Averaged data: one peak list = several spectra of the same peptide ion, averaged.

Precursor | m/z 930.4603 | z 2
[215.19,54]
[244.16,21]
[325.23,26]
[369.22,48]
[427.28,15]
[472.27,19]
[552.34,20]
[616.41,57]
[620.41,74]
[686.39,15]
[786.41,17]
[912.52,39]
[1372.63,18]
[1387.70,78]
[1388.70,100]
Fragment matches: 616.41 -> y5; 1388.70 -> y11; 472.27 -> b4; 325.23 -> b3-H2O; 912.52 -> b8-H2O
Candidate sequences: {"TQLEN(+0.98)TEIQWLEAQR": 0.60}

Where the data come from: Sample origin: Escherichia coli. Precursor fragmentation: HCD. MS2 resolution: low (0.5 m/z tolerance).